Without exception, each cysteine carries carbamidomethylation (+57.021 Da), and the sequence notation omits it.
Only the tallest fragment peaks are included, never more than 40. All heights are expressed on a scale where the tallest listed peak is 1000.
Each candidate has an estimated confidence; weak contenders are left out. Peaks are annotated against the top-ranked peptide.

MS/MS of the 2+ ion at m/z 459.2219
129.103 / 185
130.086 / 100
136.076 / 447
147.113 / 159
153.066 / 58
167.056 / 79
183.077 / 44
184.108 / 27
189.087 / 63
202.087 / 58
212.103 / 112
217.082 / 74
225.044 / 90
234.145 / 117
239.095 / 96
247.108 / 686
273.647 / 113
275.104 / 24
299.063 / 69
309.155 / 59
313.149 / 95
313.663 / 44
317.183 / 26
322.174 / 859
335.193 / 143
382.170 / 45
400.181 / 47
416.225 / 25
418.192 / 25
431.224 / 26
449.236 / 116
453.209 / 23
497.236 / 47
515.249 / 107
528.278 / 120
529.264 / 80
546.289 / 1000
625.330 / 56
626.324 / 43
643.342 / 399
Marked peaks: 129.10 = y1-H2O, 130.09 = y1-NH3, 136.08 = imm. Y, 147.11 = y1, 184.11 = int(PN-CO), 189.09 = int(TS), 212.10 = int(PN), 234.15 = y2, 247.11 = a2, 273.65 = y5 2+, 275.10 = b2, 309.16 = int(PPN), 313.15 = int(PNT), 313.66 = y6-NH3 2+, 317.18 = y3-H2O, 322.17 = y6 2+, 335.19 = y3, 400.18 = int(PNTS), 431.22 = y4-H2O, 449.24 = y4, 497.24 = int(PPNTS), 528.28 = y5-H2O, 529.26 = y5-NH3, 546.29 = y5, 625.33 = y6-H2O, 643.34 = y6
Putative peptide: (pyro)-QYPPNTSK, almost certain
Monoisotopic mass: 916.4290 Da
Explained intensity: 86%
From protein: Nicotinamide phosphoribosyltransferase (NAMPT, P43490)
Protein's organism: Homo sapiens
Neutral mass: 916.429 Da

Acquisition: The material is from Homo sapiens. Sample conditions: run type: fraction series; material: post-mortem brain tissue; clinical group: dementia; fraction: ERLIC fraction 08. Digested with trypsin. MS/MS fragmentation: HCD.